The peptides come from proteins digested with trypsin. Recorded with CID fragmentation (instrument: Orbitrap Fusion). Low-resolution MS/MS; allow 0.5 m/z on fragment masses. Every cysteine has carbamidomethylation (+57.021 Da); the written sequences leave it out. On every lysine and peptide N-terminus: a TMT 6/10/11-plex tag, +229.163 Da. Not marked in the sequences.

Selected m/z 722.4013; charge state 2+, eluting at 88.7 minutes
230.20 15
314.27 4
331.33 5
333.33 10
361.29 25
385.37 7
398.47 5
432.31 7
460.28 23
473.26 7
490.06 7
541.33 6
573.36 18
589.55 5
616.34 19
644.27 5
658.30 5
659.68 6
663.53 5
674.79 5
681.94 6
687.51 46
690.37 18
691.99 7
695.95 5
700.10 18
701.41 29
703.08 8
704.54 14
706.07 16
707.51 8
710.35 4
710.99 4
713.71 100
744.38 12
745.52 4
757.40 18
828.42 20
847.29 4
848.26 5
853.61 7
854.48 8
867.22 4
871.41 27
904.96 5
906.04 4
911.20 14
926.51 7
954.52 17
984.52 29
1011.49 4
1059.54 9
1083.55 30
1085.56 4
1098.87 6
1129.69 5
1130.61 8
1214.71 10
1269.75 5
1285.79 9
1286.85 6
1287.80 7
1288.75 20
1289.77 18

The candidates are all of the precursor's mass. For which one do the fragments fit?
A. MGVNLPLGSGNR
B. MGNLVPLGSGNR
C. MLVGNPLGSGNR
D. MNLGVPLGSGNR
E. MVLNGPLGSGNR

Choose E, MVLNGPLGSGNR. Tally of matched b and y ions: 9 for A, 9 for B, 11 for C, 9 for D and 15 for E.

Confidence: confident, 99%
Identified fragments:
| m/z | ion |
|---|---|
| 757.40 | y8 |
| 871.41 | y9 |
| 984.52 | y10 |
| 1083.55 | y11 |
| 361.29 | b1 |
| 460.28 | b2 |
| 573.36 | b3 |
| 687.51 | b4 |
| 744.38 | b5 |
| 954.52 | b7 |
| 1011.49 | b8 |
| 1269.75 | b11 |
| 473.26 | y5-NH3 |
| 854.48 | y9-NH3 |
| 333.33 | a1 |
| 432.31 | a2 |
| 713.71 | p-H2O²⁺ |
| 745.52 | b5+i |